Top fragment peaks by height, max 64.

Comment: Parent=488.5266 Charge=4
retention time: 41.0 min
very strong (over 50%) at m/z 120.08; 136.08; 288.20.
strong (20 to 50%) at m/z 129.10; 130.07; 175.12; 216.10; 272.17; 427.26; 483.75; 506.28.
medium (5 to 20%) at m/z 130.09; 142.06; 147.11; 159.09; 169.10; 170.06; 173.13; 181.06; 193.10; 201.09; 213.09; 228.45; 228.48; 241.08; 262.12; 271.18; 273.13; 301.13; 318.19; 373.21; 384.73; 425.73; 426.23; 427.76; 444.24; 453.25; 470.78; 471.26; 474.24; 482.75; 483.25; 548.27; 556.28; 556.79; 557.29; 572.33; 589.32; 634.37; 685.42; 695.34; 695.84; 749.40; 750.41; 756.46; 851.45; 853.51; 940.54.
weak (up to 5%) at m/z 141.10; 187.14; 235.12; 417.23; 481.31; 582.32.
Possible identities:
1) SQPDKLQTLSPALKAPEK | confident, 99%
PTMs: none
Calculated mass: 1950.0786 Da
Organism: Homo sapiens
Neutral mass: 1950.077 Da
Fragment matches: b9 2+ at 506.28 | y1-H2O at 129.10 | b2 at 216.10 | y8 2+ at 427.26 | y8 at 853.51 | y1 at 147.11 | y9 at 940.54 | y3 at 373.21 | y4-H2O at 426.23 | y4 at 444.24 | y6 at 685.42 | y9 2+ at 470.78 | y5 at 572.33 | y1-NH3 at 130.09 | b5 at 556.28 | b11-H2O 2+ at 589.32 | y7 at 756.46 | int PALKA at 481.31

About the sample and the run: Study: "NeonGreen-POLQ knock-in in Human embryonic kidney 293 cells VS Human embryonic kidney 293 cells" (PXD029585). The sample material stems from Homo sapiens. Pull-down of endogenously NeonGreen-tagged DNA polymerase theta (Polθ) from nuclear extracts of HEK-293T knock-in cells to identify its binding partners, compared with the same beads incubated in extracts of untagged parental HEK cells. The study addresses how Polθ repairs DNA double-strand breaks in mitosis and interacts with homologous recombination proteins; three independent experiments were analysed. Nuclear extracts (5 mg) immunoprecipitated with mNeonGreen-Trap magnetic agarose beads, on-bead trypsin/LysC digestion, C18 StageTip desalting; label-free nanoLC-MS/MS on Orbitrap Exploris 480. Recorded for this sample: strain: HEK-293T; material: nuclear extract; extract: mNeonGreen-Trap immunoprecipitation. Protease for the digest: trypsin. How were the spectra acquired? On Orbitrap Exploris 480, using HCD.